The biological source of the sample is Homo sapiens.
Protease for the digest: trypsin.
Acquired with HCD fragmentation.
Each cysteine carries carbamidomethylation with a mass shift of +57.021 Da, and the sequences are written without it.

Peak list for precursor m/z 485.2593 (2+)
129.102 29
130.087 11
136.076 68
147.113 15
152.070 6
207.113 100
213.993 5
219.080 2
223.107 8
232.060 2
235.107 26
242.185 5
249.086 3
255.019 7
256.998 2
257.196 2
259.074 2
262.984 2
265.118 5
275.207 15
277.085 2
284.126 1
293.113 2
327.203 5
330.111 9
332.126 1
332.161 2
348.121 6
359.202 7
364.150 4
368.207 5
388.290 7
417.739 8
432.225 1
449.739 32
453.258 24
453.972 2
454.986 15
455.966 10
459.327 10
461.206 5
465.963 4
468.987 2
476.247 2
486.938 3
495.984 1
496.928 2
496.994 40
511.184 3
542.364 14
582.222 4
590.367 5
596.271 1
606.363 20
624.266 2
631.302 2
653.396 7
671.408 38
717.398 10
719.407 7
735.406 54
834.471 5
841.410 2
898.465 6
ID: AYEM[Oxidation]ALKK 99%
Modifications: oxidation on M4; Calculated mass: 968.5001 Da; Precursor mass error: +4.1 ppm; Explained intensity: 79%
Fragment assignments:
mz,ion
147.113,y1
275.207,y2
388.290,y3
459.327,y4
606.363,y5
735.406,y6
368.207,y6++
898.465,y7
449.739,y7++
235.107,b2
364.150,b3
511.184,b4
582.222,b5
129.102,y1-H2O
130.087,y1-NH3
257.196,y2-H2O
542.364,y5-CH4SO
671.408,y6-CH4SO
717.398,y6-H2O
359.202,y6-H2O++
834.471,y7-CH4SO
417.739,y7-CH4SO++
207.113,a2
453.258,parent-CH4SO++
476.247,parent-H2O++
219.080,int(M[Oxidation]A)
242.185,int(LK)
259.074,int(EM[Oxidation]-H2O)
265.118,int(YE-CO)
277.085,int(EM[Oxidation])
293.113,int(YE)
330.111,int(EM[Oxidation]A-H2O)
332.161,int(M[Oxidation]AL)
348.121,int(EM[Oxidation]A)
461.206,int(EM[Oxidation]AL)
136.076,imm(Y)